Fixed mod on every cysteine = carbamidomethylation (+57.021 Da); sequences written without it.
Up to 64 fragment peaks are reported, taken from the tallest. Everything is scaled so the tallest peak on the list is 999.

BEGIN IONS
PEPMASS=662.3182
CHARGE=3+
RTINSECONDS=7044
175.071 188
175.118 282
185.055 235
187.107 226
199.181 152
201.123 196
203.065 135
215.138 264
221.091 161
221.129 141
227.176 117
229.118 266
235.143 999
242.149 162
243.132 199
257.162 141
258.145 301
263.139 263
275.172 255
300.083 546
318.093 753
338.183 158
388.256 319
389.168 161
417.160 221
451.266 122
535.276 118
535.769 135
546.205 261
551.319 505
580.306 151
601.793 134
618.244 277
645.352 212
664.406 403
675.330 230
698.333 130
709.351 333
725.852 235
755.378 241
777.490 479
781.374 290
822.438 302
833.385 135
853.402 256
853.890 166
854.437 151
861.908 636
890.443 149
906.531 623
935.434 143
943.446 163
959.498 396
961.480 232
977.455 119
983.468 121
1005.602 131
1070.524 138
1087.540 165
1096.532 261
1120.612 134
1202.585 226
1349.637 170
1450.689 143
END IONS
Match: VYGSQTFDQHLEELYR (confident, 99%)
Modified residues: none; Formula: C89H129N23O29; Matched intensity: 38%; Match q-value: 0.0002; Taxon: Aquifex aeolicus; Measured neutral mass: 1983.933 Da; Specificity: one end was not made by the enzyme; Residues the ladder does not order: S4-Q5
What each peak is: a2 at 235.143; y14++ at 861.908; y7 at 959.498; y5 at 709.351; y6 at 822.438; y12-NH3++ at 781.374; y1 at 175.118; b2 at 263.139; y14-NH3++ at 853.402; y11++ at 725.852; y10++ at 675.330; y9 at 1202.585; y10 at 1349.637; y8 at 1087.540; y15++ at 943.446; y2 at 338.183; y4 at 580.306; y11 at 1450.689; y8-NH3 at 1070.524; y13++ at 833.385; y8-NH3++ at 535.769; y9++ at 601.793; y3 at 451.266; y8-H2O++ at 535.276

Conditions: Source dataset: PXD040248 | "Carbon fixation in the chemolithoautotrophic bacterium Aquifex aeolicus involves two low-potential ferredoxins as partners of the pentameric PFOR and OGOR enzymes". Source organism: Aquifex aeolicus. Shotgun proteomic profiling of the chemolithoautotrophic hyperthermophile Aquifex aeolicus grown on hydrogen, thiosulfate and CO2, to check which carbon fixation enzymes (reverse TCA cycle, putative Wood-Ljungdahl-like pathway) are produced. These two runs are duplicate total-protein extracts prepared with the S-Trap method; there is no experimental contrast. Cells lysed, total soluble and membrane proteins solubilised in 5% SDS, trypsin digested on S-Trap micro columns; nano-LC C18 (EASY-spray) on Q Exactive Plus, top-10 data-dependent acquisition, Proteome Discoverer/Sequest search. The peptides come from proteins digested with trypsin. Method used for fragmentation: HCD.